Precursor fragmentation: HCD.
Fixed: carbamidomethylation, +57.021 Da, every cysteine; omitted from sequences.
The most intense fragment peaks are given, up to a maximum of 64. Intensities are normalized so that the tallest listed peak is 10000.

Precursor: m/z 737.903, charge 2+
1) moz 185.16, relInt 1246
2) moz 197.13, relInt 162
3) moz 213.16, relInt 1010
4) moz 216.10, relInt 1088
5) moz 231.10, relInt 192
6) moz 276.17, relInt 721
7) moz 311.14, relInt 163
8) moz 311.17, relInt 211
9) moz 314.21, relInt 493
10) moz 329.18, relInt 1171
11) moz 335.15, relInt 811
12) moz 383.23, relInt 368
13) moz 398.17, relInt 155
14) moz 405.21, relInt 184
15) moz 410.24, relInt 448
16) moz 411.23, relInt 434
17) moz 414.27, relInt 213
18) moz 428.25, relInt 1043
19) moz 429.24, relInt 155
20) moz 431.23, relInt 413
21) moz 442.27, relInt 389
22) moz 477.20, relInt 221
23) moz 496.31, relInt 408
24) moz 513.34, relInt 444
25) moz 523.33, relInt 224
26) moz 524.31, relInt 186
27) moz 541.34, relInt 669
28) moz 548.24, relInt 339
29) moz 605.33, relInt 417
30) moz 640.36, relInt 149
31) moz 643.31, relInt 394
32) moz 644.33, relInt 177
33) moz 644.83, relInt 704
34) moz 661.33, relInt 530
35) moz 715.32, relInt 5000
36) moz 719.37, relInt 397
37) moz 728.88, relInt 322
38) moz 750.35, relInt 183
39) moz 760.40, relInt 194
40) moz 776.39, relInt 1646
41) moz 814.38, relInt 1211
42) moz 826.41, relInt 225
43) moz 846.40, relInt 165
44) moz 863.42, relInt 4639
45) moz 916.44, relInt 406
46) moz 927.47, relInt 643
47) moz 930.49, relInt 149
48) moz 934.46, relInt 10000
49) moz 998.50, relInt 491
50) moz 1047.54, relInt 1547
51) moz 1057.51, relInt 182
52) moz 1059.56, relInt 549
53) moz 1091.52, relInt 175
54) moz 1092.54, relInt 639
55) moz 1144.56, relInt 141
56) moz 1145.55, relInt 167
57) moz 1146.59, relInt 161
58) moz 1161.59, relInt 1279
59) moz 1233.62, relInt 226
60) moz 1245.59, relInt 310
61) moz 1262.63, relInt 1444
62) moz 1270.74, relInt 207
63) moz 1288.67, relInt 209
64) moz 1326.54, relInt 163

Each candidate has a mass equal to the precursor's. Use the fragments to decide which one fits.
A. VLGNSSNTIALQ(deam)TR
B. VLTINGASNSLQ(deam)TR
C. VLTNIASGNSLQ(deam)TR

The answer is C. Matched fragment ions of the b and y series: 4 for A, 10 for B and 14 for C.

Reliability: very high
What each peak is: 185.16 -> a2; 213.16 -> b2; 216.10 -> TN internal; 231.10 -> Q(deam)T internal; 276.17 -> y2; 311.17 -> LTN-H2O internal; 314.21 -> b3; 329.18 -> LTN internal; 405.21 -> y3; 410.24 -> b4-H2O; 411.23 -> b4-NH3; 428.25 -> b4; 442.27 -> LTNI internal; 513.34 -> a5; 523.33 -> b5-H2O; 524.31 -> b5-NH3; 541.34 -> b5; 605.33 -> y5; 719.37 -> y6; 728.88 -> p-H2O++; 776.39 -> y7; 846.40 -> y8-NH3; 863.42 -> y8; 916.44 -> y9-H2O; 934.46 -> y9; 1047.54 -> y10; 1144.56 -> y11-NH3; 1161.59 -> y11; 1262.63 -> y12